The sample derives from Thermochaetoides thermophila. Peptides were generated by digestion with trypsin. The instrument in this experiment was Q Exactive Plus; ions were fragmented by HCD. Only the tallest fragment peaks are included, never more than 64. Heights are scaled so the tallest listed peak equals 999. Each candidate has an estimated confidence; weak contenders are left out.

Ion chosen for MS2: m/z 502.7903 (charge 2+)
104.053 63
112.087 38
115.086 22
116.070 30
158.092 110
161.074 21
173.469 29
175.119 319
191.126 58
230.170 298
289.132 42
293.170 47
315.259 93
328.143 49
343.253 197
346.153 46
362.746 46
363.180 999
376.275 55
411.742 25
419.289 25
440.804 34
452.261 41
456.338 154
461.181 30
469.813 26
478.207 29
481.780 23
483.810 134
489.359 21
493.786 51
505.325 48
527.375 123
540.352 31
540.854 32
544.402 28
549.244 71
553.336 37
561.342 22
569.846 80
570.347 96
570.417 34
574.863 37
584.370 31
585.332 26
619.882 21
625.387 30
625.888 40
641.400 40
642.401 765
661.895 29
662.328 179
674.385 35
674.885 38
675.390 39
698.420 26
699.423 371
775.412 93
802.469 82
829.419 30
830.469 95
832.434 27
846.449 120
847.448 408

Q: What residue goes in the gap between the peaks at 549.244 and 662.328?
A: The gap amounts to 113.084; the matching residue is leucine or isoleucine (L/I) at residue mass 113.084.

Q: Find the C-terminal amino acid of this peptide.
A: R (arginine).

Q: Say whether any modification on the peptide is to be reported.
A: Yes. What should be reported: a TMT 6/10/11-plex tag on the N-terminus.

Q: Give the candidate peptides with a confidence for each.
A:
1) (+229.16)-LLADGMR | 99%

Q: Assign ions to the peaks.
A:
363.18,y3
642.40,b4
699.42,b5
175.12,y1
230.17,intact tag
343.25,b1
662.33,y6
456.34,b2
527.38,b3
158.09,y1-17
830.47,b6
315.26,a1
802.47,a6
549.24,y5
104.05,imm M
493.79,parent-18^2
346.15,y3-17
289.13,y2-17
112.09,imm R-17
461.18,y4-17
478.21,y4